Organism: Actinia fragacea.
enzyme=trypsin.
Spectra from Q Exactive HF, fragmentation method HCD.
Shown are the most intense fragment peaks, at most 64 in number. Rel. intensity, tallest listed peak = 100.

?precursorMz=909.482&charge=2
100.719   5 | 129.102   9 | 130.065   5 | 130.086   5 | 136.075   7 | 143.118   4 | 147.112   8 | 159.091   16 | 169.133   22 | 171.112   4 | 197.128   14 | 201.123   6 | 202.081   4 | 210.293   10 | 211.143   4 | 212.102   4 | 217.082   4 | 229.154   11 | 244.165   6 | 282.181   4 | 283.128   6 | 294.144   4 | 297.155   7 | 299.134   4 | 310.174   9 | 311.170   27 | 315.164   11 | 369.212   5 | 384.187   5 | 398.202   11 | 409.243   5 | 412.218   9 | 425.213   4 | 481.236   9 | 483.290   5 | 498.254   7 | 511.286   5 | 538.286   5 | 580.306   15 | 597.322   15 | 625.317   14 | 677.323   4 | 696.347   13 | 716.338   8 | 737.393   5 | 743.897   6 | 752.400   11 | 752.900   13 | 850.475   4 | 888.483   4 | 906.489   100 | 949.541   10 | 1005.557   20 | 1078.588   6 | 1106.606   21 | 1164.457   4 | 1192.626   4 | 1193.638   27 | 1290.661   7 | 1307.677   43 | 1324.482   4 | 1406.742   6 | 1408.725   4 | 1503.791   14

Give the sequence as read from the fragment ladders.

Precursor m/z = 909.482, charge = 2+, neutral mass = 1816.949 Da.

y-ion ladder, read starting at the C-terminus, from H2O plus a proton (19.018):
y1 147.112: +128.094 = K
y2 310.174: +163.062 = Y
y3 409.243: +99.069 = V
y4 538.286: +129.043 = E
y5 625.317: +87.031 = S
y6 696.347: +71.030 = A
y8 906.489: +210.142 = a gap consistent with L/I + P
y9 1005.557: +99.068 = V
y10 1106.606: +101.049 = T
y12 1307.677: +201.071 = a gap consistent with N + S
y13 1406.742: +99.065 = V
y14 1503.791: +97.049 = P
The last y ion falls 314.17 short of MH+, which corresponds to a gap consistent with K + W

The b ladder begins at 1.007 (a proton) and is read from the N-terminus:
b2 201.123: +200.116 = a gap consistent with L/I + S, or T + V
b3 315.164: +114.041 = N
b4 412.218: +97.054 = P
b5 511.286: +99.068 = V
b? 1193.638: +682.352 = a stretch of undetermined residues

Result: (200.116 Da)NPV(201.071 Da)TV(210.142 Da)ASEVYK, incomplete where a mass is shown.

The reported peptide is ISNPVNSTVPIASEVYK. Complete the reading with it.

IS weighs 200.116, for the gap of 200.116.
NS weighs 201.075, for the gap of 201.071.
PI weighs 210.137, for the gap of 210.142.
The peptide's calculated mass is 1816.957 Da.

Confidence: 0.99
Fragment assignments:
mz,ion
147.112,y1 +K
310.174,y2 +Y
409.243,y3 +V
538.286,y4 +E
625.317,y5 +S
696.347,y6 +A
906.489,y8 +PI
1005.557,y9 +V
1106.606,y10 +T
597.322,y11 2+ +S
1307.677,y12 +N
1406.742,y13 +V
1503.791,y14 +P
752.400,y14 2+
201.123,b2 +IS
315.164,b3 +N
412.218,b4 +P
511.286,b5 +V
1193.638,b12
129.102,y1-H2O
130.086,y1-NH3
888.483,y8-H2O
1290.661,y12-NH3
297.155,b3-H2O
483.290,a5
169.133,int PV-CO
197.128,int PV
202.081,int SN
211.143,int PI
212.102,int NP
217.082,int SE
282.181,int PIA
299.134,int SNP
311.170,int NPV
369.212,int PIAS
398.202,int SNPV
425.213,int NPVN
498.254,int PIASE
136.075,Imm-Y
752.900,y14 2+ isotope